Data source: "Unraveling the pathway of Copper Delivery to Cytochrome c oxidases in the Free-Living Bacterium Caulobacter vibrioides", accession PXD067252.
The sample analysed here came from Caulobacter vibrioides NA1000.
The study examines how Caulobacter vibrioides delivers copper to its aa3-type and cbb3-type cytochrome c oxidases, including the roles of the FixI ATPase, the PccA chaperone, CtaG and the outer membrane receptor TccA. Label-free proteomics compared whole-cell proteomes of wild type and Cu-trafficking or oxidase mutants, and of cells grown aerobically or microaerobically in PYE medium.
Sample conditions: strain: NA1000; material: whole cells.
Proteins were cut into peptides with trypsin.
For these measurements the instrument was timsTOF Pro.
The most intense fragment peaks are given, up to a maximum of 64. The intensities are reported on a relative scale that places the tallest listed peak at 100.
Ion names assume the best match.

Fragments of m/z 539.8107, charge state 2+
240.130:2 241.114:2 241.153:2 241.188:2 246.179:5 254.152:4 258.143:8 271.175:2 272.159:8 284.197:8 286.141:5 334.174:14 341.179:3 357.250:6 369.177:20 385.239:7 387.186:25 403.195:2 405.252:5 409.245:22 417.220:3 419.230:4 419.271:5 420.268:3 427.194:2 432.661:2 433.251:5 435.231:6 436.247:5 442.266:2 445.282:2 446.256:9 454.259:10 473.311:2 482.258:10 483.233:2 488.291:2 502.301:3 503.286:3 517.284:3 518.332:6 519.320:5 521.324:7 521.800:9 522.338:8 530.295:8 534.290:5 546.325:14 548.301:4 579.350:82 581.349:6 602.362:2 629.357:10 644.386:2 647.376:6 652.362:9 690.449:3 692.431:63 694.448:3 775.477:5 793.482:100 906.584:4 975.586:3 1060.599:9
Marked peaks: y7+ = 793.482, y5+ = 579.350, y6+ = 692.431, b4+ = 387.186, y3+ = 409.245, b4-H2O+ = 369.177, GLY internal = 334.174, b5-H2O+ = 482.258, b7-H2O+ = 652.362, y4+ = 522.338, IGL internal = 284.197, a3+ = 258.143, GLT internal = 272.159, b3+ = 286.141, y2+ = 246.179, y7-H2O+ = 775.477, GLT-H2O internal = 254.152, y8-NH3++ = 445.282
Interpretation: DGLTIGLYVK (prob. 99%)
Modified residues: none; Chemical formula: C50H83N11O15; Precursor mass error: -0.2 ppm; Intensity explained: 65%; Cleavages seen: 6 of 9; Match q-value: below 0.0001; Source protein: TonB-dependent receptor (CCNA_03227, A0A0H3CB54); Position in protein: 745-754; Species: Caulobacter vibrioides; Neutral mass: 1077.607 Da